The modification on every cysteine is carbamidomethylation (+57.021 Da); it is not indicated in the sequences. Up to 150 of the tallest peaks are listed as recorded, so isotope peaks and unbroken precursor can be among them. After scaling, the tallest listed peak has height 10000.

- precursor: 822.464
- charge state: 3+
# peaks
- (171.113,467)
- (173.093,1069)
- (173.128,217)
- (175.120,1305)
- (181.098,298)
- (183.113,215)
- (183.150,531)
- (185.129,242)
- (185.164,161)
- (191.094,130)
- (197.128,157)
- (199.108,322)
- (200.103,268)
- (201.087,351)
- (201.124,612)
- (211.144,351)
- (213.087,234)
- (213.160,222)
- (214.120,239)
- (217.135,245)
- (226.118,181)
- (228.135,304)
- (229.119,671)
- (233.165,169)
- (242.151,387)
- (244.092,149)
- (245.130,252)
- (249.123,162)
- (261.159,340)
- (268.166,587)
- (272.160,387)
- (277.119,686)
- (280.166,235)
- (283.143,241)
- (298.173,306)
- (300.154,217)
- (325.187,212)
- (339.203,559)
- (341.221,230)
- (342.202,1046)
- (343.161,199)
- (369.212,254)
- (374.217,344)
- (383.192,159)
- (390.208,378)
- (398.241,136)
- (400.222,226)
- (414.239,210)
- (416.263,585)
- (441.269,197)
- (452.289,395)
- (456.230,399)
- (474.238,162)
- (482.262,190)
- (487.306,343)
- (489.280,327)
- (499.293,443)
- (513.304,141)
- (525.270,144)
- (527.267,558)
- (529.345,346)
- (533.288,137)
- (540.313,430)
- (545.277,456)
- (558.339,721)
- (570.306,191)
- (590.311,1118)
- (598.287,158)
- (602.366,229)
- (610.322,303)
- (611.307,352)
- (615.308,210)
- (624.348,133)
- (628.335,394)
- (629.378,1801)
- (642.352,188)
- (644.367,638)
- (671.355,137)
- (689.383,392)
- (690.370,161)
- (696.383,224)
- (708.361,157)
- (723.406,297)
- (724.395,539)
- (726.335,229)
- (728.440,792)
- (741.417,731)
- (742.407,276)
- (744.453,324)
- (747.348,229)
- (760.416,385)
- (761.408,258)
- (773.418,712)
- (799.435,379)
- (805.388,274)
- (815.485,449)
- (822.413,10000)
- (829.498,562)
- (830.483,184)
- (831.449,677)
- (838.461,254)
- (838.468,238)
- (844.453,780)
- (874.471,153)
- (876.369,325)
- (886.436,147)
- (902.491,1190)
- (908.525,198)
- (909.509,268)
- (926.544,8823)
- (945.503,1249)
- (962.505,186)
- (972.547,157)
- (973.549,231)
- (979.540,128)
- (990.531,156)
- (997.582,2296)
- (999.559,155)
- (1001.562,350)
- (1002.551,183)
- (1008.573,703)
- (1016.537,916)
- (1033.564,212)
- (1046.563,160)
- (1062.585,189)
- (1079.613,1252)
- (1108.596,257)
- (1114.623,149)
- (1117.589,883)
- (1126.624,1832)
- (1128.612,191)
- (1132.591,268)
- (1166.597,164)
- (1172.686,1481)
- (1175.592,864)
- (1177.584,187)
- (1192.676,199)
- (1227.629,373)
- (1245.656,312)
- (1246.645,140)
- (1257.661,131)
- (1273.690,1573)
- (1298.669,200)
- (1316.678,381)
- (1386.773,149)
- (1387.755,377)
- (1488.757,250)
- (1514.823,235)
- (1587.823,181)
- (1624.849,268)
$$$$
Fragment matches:
y1: 175.12
y3: 374.22
y4: 487.31
y5: 558.34
y6: 629.38
y7: 728.44
y8: 829.50
y9: 926.54
y10: 997.58
y11: 1126.62
y12: 1273.69
y13: 1386.77
y15: 1514.82
b2: 173.09
b4: 400.22
b5: 499.29
b6: 628.34
b7: 741.42
b8: 838.47
b10: 1008.57
b11: 1079.61
b12: 1192.68
y9-18: 908.53
y9-17: 909.51
y11-18: 1108.60
b3-18: 268.17
b4-17: 383.19
b5-17: 482.26
b6-18: 610.32
b6-17: 611.31
b7-18: 723.41
b7-17: 724.40
b11-17: 1062.59
int IG: 171.11
int TV-28: 173.13
int PT-18: 181.10
int TV-18: 183.11
int LP-28: 183.15
int AL: 185.13
int PT: 199.11
int AQ: 200.10
int EA: 201.09
int TV: 201.12
int LP: 211.14
int NV: 214.12
int LN: 228.14
int VE: 229.12
int LF-28: 233.17
int IGA: 242.15
int FE-28: 249.12
int LF: 261.16
int TVA: 272.16
int FE: 277.12
int PIGA: 339.20
int VEL: 342.20
int NVE: 343.16
int APTV: 369.21
int ALNV: 398.24
int PIGAL: 452.29
What it could be: {"TALNVELPIGALFEAPTVAALAQR": "99%"}
Mods: none | Monoisotopic mass: 2464.3690 Da | Explained intensity: 50% | Bonds covered: 20 of 23 | Protein: Tyrocidine synthase 3 (tycC3, A0ABY3YY77) | Position in protein: 3077-3100 | Protein's organism: Streptomyces rimosus | Measured neutral mass: 2464.370 Da | Order not fixed by the main ion series: T1-A2, L3-N4, A22-Q23

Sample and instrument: The sample was taken from Streptomyces rimosus subsp. rimosus. Protease for the digest: trypsin. Acquisition was done on Q Exactive HF. Fragment m/z values are singly charged equivalents where a charge could be assigned, and as recorded otherwise.